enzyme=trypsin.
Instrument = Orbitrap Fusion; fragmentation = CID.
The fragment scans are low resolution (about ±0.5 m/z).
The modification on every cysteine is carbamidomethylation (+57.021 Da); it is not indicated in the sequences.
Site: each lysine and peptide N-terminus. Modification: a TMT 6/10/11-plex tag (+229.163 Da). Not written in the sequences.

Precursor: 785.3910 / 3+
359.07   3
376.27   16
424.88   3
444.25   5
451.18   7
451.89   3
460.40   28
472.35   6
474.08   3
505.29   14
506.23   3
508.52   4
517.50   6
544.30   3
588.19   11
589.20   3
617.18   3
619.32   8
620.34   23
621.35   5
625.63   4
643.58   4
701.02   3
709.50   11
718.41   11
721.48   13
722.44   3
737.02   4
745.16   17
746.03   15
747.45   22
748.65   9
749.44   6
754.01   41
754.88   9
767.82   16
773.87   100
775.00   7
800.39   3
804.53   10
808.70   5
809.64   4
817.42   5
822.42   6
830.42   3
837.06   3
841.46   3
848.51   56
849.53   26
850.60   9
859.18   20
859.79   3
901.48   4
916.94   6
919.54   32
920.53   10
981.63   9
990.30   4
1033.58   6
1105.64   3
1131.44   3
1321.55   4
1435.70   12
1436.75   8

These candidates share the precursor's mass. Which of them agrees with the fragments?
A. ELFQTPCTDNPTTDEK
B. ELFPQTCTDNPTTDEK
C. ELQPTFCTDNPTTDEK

ELFQTPCTDNPTTDEK, choice A. Count of matched b and y ions: 20 for A, 16 for B and 15 for C.

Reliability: 0.99
Peak assignments: y1 at 376.27 | y2 at 505.29 | y3 at 620.34 | y4 at 721.48 | y5 at 822.42 | y6 at 919.54 | y6++ at 460.40 | y7 at 1033.58 | y9++ at 625.63 | y11++ at 754.01 | y12++ at 804.53 | b2 at 472.35 | b3 at 619.32 | b4 at 747.45 | b5 at 848.51 | b7 at 1105.64 | b9 at 1321.55 | b10 at 1435.70 | b10++ at 718.41 | b12++ at 817.42 | y6-H2O at 901.48 | b5-H2O at 830.42 | b10-H2O++ at 709.50 | b13-H2O++ at 859.18 | a2 at 444.25 | y2 isotope at 506.23 | y3 isotope at 621.35 | y4 isotope at 722.44 | b4 isotope at 748.65 | b5 isotope at 849.53 | y6 isotope at 920.53 | b10 isotope at 1436.75